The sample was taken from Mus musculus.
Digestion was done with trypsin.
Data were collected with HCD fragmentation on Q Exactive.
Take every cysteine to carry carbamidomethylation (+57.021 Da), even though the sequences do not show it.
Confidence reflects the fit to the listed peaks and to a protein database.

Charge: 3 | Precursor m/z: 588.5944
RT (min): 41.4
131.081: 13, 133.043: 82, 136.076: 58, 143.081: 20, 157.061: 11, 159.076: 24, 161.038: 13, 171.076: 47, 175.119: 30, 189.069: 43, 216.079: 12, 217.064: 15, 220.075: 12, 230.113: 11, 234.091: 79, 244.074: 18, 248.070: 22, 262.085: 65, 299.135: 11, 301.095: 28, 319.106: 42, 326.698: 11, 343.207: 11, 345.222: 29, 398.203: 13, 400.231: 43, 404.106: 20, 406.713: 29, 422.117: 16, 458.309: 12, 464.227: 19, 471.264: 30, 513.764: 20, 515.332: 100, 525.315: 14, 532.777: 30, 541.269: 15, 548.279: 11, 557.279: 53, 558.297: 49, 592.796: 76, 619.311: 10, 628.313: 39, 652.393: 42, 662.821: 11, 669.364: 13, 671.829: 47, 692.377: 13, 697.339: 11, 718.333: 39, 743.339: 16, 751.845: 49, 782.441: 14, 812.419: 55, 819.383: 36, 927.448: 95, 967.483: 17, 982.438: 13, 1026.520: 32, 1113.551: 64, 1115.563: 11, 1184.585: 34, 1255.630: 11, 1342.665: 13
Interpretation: CTCSAASVDCHGLGLR
Confidence in the match: 99%
Next best: none
Modifications: only the fixed ones; Formula: C68H114N24O25S3; Calculated mass: 1762.7549 Da; Intensity explained: 71%; Protein: Slit homolog 3 protein (Slit3, Q9WVB4); Residues: 38-53; Taxon: Mus musculus; Measured neutral mass: 1762.761 Da; Order taken from the database: C1-T2, G14-L15
Identified fragments: 515.33 = y5 | 927.45 = y8 | 133.04 = a1 | 234.09 = a2 | 592.80 = y11 2+ | 262.09 = b2 | 1113.55 = y10 | 812.42 = y7 | 557.28 = y10 2+ | 751.85 = y14 2+ | 671.83 = y13 2+ | 319.11 = internal-CSA | 652.39 = y6 | 628.31 = y12 2+ | 1184.59 = y11 | 1026.52 = y9 | 175.12 = y1 | 406.71 = y7 2+ | 345.22 = y3 | 301.10 = internal-CSA-H2O | 159.08 = internal-SA | 248.07 = internal-CS | 404.11 = b3-H2O | 513.76 = y9 2+ | 143.08 = internal-AA | 464.23 = y8 2+ | 244.07 = b2-H2O | 422.12 = b3 | 743.34 = y14-NH3 2+ | 1342.67 = y13 | 398.20 = y7-NH3 2+ | 131.08 = internal-SA-CO | 220.08 = internal-CS-CO | 458.31 = y4 | 662.82 = y13-H2O 2+ | 548.28 = y10-H2O 2+ | 326.70 = y6 2+ | 230.11 = internal-SAA | 1255.63 = y12 | 619.31 = y12-H2O 2+